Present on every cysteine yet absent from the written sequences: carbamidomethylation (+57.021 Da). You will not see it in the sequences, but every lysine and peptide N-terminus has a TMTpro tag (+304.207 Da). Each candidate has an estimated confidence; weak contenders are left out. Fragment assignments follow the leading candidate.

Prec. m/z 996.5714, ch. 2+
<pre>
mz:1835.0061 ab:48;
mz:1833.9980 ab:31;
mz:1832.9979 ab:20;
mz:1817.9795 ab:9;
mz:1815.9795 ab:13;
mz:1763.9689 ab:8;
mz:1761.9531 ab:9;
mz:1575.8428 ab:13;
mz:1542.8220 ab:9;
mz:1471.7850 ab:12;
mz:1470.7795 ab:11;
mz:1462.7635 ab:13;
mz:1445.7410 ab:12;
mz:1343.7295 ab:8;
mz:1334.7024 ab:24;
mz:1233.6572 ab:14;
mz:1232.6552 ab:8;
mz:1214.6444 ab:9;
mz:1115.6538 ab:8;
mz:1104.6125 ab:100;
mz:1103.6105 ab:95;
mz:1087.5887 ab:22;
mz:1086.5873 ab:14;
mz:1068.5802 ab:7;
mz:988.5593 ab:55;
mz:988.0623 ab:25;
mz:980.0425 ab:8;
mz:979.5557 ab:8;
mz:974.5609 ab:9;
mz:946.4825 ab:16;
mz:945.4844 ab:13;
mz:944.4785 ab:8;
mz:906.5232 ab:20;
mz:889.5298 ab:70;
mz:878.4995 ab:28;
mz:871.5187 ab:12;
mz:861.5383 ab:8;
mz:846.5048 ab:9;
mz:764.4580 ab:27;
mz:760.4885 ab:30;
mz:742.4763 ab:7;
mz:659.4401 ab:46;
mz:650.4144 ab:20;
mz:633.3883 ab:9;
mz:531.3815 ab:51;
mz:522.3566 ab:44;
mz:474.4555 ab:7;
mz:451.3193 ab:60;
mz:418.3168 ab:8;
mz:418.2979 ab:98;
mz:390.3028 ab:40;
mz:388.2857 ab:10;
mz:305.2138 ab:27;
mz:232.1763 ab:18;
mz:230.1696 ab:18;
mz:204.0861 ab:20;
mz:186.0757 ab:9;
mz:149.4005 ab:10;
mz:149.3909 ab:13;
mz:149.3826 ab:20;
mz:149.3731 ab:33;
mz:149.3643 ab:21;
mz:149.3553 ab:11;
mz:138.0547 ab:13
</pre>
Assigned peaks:
451.32 y1+
522.36 y2+
650.41 y3+
764.46 y4+
878.50 y5+
1103.61 y7+
1232.66 y8+
418.30 b1+
531.38 b2+
659.44 b3+
760.49 b4+
889.53 b5+
1470.78 b10+
633.39 y3-NH3+
1086.59 y7-NH3+
1214.64 y8-H2O+
742.48 b4-H2O+
871.52 b5-H2O+
390.30 a1+
861.54 a5+
988.06 prec-NH3++
305.21 tag ion
988.56 prec-NH3++ 13C
1104.61 y7+ 13C
1471.79 b10+ 13C
What it could be:
- LLQTEPQNNQAK [secure, 99%]
Cleavages seen: 10 of 11
Species: Homo sapiens
Precursor neutral mass: 1991.128 Da
Residues the ladder does not order: P6-Q7

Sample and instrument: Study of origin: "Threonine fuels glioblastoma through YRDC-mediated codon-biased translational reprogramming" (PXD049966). The sample material stems from Homo sapiens. The study asks how threonine and the tRNA t6A-modifying enzyme YRDC support elevated translation in glioblastoma stem cells. Proteomes of patient-derived glioblastoma stem cells grown in control or threonine-altered medium were compared using multiplexed TMTpro labelling. Proteins were digested with trypsin. The spectra come from Orbitrap Fusion Lumos, and fragmentation was by HCD.